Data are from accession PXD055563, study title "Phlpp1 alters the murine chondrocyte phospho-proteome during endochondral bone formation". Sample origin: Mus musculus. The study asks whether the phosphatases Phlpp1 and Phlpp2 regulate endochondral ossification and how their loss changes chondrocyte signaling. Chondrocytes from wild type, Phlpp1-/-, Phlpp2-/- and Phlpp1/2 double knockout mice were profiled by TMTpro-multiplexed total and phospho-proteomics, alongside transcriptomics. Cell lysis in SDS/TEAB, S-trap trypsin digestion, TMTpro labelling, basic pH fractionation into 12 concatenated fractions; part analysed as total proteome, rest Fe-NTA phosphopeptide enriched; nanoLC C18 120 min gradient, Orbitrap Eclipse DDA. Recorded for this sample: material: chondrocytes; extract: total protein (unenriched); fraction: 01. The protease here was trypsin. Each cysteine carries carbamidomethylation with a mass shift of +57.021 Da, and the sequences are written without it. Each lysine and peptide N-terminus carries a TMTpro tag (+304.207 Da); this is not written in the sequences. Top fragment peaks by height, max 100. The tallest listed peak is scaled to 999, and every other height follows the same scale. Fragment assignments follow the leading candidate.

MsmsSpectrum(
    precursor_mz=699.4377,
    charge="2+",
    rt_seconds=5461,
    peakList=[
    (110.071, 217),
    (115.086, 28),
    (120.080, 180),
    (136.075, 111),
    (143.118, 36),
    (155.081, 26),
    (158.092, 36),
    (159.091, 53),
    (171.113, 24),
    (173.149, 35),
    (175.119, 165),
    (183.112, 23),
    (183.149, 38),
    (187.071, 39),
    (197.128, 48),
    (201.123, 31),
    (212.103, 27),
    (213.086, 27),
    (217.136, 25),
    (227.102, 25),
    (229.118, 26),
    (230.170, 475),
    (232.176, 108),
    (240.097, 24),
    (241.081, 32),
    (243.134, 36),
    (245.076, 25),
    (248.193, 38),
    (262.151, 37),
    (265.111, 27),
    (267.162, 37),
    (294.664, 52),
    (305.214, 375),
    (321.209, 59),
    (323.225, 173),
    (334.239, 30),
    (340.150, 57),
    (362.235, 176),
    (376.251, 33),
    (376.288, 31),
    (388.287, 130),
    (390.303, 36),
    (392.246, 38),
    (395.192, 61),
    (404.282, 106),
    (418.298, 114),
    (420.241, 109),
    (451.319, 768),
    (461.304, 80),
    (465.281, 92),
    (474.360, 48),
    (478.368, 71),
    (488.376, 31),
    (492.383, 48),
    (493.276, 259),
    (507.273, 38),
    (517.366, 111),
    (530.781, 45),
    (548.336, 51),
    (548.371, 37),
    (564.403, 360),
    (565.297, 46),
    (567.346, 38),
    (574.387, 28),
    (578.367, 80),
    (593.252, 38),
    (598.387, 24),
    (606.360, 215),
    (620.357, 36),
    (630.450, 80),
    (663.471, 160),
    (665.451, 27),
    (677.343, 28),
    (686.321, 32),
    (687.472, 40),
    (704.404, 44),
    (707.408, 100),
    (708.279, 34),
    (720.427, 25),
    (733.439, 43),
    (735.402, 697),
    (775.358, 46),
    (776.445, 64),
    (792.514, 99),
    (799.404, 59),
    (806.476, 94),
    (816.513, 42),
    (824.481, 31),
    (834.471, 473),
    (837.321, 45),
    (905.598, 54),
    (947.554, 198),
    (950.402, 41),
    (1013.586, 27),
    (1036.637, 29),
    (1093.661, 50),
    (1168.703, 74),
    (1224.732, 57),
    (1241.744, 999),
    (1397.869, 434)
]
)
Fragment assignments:
tag ion: 305.214
a1: 334.239
b1: 362.235
y1: 451.319
a2: 465.281
b2: 493.276
y2: 564.403
a3: 578.367
b3: 606.360
y3: 663.471
a4: 707.408
b4: 735.402
y4: 792.514
a5: 806.476
b5: 834.471
y5: 905.598
b6: 947.554
y6: 1036.637
prec: 1397.869
First choice: GMLEVIK
Estimated confidence: almost certain, 99%
Not ruled out: n/a
PTMs: only the fixed ones; Chemical formula: C51[13C]14H114N10[15N]4O16S; Mass error: -0.0 ppm; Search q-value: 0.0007; From protein: N-acylneuraminate-9-phosphatase (Nanp, Q9CPT3); Residues: 27-33; Measured neutral mass: 1396.861 Da